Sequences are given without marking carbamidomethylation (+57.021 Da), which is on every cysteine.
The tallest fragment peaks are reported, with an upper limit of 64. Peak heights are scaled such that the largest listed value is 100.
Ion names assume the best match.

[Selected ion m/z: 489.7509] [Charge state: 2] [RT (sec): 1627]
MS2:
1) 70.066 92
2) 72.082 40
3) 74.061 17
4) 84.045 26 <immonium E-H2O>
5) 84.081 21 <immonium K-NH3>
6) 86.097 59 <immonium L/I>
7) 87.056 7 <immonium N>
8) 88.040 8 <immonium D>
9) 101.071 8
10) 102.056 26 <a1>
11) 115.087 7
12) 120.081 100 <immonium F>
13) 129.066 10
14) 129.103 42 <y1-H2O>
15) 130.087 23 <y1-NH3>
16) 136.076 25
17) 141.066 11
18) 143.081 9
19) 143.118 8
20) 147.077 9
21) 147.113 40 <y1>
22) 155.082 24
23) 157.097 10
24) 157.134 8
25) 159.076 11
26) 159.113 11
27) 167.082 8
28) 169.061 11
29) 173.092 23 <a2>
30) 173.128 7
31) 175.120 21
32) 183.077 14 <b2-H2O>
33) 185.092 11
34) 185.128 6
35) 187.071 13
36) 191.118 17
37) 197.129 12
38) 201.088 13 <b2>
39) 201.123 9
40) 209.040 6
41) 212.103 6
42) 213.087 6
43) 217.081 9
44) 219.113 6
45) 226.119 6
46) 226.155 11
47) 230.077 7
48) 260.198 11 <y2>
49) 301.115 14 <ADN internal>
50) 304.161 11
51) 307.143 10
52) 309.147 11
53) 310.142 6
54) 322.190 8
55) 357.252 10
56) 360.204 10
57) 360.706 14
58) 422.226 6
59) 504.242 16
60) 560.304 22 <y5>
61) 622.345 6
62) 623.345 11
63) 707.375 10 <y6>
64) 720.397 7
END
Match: EAAFADNLK
Confidence: 0.99
PTMs: none
Chemical formula: C43H67N11O15
Calculated mass: 977.4818 Da
Precursor error: +5.6 ppm
Intensity explained: 43%
Backbone bonds with an ion: 5 of 8
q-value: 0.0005
Measured neutral mass: 977.487 Da
Order taken from the database: E1-A2, A5-N7

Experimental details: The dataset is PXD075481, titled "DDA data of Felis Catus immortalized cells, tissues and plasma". The sample comes from Felis catus. Sample details: material: brain tissue; health: healthy. Protein digestion was performed with trypsin. Data were collected with HCD fragmentation on Q Exactive HF.